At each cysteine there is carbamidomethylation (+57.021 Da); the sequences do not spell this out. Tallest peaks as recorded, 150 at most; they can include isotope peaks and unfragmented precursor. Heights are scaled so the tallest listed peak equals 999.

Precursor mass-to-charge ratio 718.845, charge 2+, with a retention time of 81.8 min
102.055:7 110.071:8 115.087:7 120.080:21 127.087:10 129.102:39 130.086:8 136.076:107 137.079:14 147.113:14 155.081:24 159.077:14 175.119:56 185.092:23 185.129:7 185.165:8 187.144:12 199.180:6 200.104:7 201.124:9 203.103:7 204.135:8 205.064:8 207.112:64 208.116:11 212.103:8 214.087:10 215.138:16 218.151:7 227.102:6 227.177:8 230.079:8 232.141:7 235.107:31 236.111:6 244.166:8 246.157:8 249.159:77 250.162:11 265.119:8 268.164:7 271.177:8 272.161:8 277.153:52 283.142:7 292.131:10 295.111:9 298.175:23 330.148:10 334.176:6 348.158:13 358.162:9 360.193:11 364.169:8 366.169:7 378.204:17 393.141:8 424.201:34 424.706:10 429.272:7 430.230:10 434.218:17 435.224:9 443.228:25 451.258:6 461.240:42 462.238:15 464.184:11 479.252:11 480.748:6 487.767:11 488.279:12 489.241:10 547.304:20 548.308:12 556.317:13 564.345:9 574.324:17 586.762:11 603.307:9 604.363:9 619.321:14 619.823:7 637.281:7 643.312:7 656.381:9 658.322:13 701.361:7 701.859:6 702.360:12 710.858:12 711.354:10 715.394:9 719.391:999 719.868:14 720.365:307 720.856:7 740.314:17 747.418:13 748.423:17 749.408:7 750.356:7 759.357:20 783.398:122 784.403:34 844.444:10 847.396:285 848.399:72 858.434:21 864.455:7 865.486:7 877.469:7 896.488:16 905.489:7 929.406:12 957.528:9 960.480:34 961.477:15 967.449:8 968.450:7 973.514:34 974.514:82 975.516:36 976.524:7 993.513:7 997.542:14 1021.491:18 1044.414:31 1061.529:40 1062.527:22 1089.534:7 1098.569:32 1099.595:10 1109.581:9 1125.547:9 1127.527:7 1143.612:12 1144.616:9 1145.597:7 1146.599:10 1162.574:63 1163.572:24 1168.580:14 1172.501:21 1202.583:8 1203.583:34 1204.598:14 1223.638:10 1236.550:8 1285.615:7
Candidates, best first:
1. AYGGDPETVIAMGR, 0.99
Mods: none
Monoisotopic mass: 1435.6766 Da
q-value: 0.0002
Measured neutral mass: 1435.675 Da
Order not fixed by the main ion series: A1-Y2, G4-D5, P6-E7, T8-V9, A11-M12
Peaks accounted for: imm. Y 136.076; a2 207.112; y1 175.119; y9 973.514; b2 235.107; y5 547.304; y4 434.218; imm. Y iso1 137.079; y7 747.418; y5 iso1 548.308; a2 iso1 208.116; b3 292.131; y4 iso1 435.224; y12 1202.583; imm. E 102.055; y2 232.141; b2 iso1 236.111

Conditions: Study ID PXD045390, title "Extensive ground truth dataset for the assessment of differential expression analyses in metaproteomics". The digest was prepared with trypsin. The measurements used Orbitrap Exploris 480 as the mass spectrometer and HCD for fragmentation.